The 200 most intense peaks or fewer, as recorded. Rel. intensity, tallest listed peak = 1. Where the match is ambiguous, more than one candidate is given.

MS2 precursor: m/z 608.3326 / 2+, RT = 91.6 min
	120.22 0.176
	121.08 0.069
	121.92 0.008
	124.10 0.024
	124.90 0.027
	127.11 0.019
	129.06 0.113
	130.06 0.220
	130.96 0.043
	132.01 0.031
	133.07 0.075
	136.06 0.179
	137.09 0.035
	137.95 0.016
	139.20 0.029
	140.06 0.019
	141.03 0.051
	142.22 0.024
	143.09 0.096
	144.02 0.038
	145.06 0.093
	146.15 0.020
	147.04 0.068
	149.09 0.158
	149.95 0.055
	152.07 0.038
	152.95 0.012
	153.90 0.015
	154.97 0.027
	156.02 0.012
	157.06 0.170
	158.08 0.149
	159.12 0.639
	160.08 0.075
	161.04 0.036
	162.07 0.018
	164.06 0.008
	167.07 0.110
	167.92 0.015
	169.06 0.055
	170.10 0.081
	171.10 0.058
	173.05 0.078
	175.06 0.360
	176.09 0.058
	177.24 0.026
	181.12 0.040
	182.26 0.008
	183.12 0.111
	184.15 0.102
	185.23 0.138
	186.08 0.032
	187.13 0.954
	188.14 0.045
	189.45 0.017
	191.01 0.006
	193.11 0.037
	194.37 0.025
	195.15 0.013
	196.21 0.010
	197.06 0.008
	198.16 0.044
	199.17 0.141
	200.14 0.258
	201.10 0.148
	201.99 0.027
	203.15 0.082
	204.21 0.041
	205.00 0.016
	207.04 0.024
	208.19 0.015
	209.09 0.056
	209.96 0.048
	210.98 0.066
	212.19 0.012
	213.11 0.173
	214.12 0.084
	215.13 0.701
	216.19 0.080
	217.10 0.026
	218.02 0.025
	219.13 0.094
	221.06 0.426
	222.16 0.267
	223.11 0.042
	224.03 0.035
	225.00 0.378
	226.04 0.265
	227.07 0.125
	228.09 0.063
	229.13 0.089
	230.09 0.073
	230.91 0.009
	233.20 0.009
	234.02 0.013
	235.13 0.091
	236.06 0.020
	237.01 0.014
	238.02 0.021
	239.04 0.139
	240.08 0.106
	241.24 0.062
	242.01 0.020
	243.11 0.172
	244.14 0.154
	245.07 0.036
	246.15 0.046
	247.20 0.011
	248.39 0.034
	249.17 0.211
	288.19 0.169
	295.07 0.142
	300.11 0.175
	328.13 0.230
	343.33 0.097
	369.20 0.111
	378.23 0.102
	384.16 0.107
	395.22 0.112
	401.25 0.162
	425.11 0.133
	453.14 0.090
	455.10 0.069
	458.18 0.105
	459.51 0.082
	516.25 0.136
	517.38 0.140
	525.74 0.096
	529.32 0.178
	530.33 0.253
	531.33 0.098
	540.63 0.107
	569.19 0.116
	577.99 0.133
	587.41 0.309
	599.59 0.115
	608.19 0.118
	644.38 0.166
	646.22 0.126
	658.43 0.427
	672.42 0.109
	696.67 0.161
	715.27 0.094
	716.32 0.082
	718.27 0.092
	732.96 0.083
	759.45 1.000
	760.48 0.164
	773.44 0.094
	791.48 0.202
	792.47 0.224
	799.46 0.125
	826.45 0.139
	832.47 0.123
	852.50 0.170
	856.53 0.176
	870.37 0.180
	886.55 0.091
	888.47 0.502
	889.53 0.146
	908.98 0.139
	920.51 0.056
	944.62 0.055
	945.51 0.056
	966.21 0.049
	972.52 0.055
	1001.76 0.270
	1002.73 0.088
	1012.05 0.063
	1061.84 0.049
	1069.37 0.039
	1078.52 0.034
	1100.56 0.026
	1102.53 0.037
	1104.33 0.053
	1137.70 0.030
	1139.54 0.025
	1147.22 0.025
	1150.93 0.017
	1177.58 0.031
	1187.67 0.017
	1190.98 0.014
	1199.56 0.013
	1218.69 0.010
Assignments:
- 175.06: y1 +R
- 288.19: y2 +L
- 401.25: y3 +L
- 530.33: y4 +E
- 587.41: y5 +G
- 658.43: y6 +A
- 759.45: y7 +T
- 888.47: y8 +E
- 1100.56: y10 +VL
- 215.13: b2 +DV
- 328.13: b3 +L
- 187.13: a2
- 300.11: a3
- 599.59: precursor-H2O++
- 531.33: y4 13C
- 760.48: y7 13C
- 889.53: y8 13C
Assignment: DVLETAGELLR - secure
Elemental formula: C52H90N14O19
Theoretical neutral mass: 1214.6507 Da
Precursor error: -0.0 ppm
Matched intensity: 29%
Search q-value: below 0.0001
Precursor neutral mass: 1214.651 Da
Order taken from the database: none

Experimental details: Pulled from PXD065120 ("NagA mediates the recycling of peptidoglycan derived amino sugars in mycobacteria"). The material is from Mycolicibacterium smegmatis. enzyme=trypsin. These spectra were measured on Orbitrap Fusion. Fragment tolerance: 0.5 m/z.